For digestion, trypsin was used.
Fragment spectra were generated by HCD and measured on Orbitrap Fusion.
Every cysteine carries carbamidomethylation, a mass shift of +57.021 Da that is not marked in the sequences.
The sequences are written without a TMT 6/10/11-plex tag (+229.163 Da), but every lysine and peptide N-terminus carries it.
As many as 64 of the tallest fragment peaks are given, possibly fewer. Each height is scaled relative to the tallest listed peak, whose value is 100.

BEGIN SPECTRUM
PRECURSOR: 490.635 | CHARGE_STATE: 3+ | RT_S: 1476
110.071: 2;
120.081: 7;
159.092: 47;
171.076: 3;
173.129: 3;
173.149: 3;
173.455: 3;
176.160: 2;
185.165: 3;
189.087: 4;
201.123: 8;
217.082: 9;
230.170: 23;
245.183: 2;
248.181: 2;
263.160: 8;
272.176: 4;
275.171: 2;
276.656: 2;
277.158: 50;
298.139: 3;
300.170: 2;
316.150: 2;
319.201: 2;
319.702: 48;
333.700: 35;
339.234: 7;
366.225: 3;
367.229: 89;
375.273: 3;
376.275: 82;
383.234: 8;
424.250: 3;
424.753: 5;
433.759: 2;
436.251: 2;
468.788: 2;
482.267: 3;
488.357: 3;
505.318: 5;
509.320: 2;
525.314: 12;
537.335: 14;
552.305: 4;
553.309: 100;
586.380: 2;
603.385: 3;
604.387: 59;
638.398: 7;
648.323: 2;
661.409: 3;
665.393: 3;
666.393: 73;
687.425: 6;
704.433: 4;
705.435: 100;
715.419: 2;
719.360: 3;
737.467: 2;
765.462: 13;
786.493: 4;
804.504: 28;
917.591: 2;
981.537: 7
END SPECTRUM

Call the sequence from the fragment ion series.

A neutral mass of 1468.883 Da follows from the precursor at m/z 490.635 with charge 3+.

y series read C-terminus first; origin at water plus a proton (19.018):
y1 376.275: +357.257 = K(+229.16)
y3 604.387: +228.112 = possibly D + L/I, or E + V, or M + P
y4 705.435: +101.048 = T
y5 804.504: +99.069 = V
y6 917.591: +113.087 = L/I
Remaining mass between the last y ion and MH+: 552.30 = possibly H + W, after taking off the terminal +229.16

b-ion series, N-terminus onward, starting at 1.007 (a proton):
b1 367.229: +366.222 = H with the terminal +229.16
b2 553.309: +186.080 = W
b3 666.393: +113.084 = L/I
b4 765.462: +99.069 = V
b6 981.537: +216.075 = possibly D + T, or E + S
MH+ minus water minus the last b ion: 470.34 = possibly K(+229.16) + L/I

The complement of y 604.387 lies 115.03 from b 981.537: D
The complement of y 376.275 lies 113.09 from b 981.537: L/I

matched_peptide = HWLVTDIK; calculated_mass = 1468.881 Da. The mass differences alone cannot distinguish L from I.

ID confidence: 0.99
Identified fragments:
y1: 376.275
y2 2+: 245.183
y3: 604.387
y4: 705.435
y5: 804.504
y6: 917.591
b1: 367.229
b2: 553.309
b2 2+: 277.158
b3: 666.393
b3 2+: 333.700
b4: 765.462
b4 2+: 383.234
b5 2+: 433.759
b6: 981.537
y3-H2O: 586.380
y4-H2O: 687.425
y5-H2O: 786.493
b5-H2O 2+: 424.753
b6-H2O 2+: 482.267
a1: 339.234
a2: 525.314
a3: 638.398
a4: 737.467
int(VT-CO): 173.129
int(TD-CO): 189.087
int(VT): 201.123
int(TD): 217.082
int(WL-CO): 272.176
int(VTD-H2O): 298.139
int(WL): 300.170
int(VTD): 316.150
imm. H: 110.071
imm. W: 159.092
whole tag: 230.170